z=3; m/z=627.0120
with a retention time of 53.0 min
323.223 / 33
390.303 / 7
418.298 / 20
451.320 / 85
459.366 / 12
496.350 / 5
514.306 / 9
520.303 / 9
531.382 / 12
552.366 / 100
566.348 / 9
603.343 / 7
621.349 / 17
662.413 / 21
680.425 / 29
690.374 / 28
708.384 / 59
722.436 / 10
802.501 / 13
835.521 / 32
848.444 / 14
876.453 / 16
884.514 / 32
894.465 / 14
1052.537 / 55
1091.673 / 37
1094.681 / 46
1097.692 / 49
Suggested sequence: [TMTpro]-AGSTSWTGFQTK[TMTpro] [99%]
Calculated monoisotopic mass: 1878.0133 Da | Error: +0.5 ppm | Share of listed intensity explained: 61% | Cleavages seen: 9 of 11 | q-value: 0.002 | Organism: Homo sapiens
Peaks accounted for: y1 at 451.320, b3 at 520.303, y2 at 552.366, b4-H2O at 603.343, b4 at 621.349, y3-H2O at 662.413, y3 at 680.425, b5-H2O at 690.374, b5 at 708.384, b6-H2O at 876.453, y5 at 884.514, b6 at 894.465, b8 at 1052.537

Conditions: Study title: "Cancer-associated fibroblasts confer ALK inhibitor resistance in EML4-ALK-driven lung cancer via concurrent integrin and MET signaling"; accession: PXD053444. Material from Homo sapiens was analysed. Urea lysis, reduction/alkylation, Lys-C digestion, TMTpro 16-plex labelling, pooling, high-pH reversed-phase fractionation into 24 concatenated fractions; nanoLC C18 120-min gradient, Q Exactive HF-X, top-20 DDA. Recorded for this sample: run type: fraction series; extract: whole proteome (no phospho-enrichment); tmt channels: vehicle (DMSO) or ALK inhibitor (AL1), monoculture or coculture with fibroblasts, 4 replicates each; fraction: 21.